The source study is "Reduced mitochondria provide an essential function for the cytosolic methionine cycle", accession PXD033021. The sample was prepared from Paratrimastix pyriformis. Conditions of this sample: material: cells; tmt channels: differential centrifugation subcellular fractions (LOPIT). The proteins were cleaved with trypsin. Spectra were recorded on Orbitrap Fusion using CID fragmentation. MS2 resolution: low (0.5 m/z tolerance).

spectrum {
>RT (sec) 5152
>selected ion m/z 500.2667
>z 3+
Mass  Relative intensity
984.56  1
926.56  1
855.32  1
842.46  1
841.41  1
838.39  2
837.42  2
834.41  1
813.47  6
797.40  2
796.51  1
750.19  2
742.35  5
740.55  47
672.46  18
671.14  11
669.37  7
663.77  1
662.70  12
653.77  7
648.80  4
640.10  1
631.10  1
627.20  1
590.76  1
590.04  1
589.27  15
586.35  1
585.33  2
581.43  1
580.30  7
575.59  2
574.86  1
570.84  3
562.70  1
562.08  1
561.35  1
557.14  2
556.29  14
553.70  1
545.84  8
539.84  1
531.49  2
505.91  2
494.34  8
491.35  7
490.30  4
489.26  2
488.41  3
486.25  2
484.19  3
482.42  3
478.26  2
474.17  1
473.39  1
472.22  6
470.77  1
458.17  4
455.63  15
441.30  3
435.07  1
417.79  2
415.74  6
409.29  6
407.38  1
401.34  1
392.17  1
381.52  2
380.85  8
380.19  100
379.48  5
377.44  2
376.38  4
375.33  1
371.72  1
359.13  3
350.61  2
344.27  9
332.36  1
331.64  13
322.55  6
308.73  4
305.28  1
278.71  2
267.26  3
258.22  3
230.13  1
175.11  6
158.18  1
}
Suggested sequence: (tmt)-EREDALFSFR, probability 0.99
Mods: a TMT 6/10/11-plex tag on the N-terminus | Chemical formula: C64[13C]4H104N17[15N]O20 | Calculated monoisotopic mass: 1497.7779 Da | Mass error: +0.3 ppm | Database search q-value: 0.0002 | From protein: RNA helicase (PAPYR_5201, A0ABQ8UI66) | Protein positions: 465-474 | Residues the ladder does not order: E3-D4
Annotation: 380.19 b4²⁺; 740.55 y6; 589.27 b8²⁺; 556.29 y4; 662.70 b9²⁺; 494.34 precursor-H2O³⁺; 545.84 b7²⁺; 669.37 y5; 580.30 b8-H2O²⁺; 415.74 b5²⁺; 472.22 b6²⁺; 409.29 y3; 175.11 y1; 742.35 b4-NH3; 258.22 b2²⁺; 570.84 y9²⁺; 359.13 b1; 557.14 y4 M+1; 837.42 y7-H2O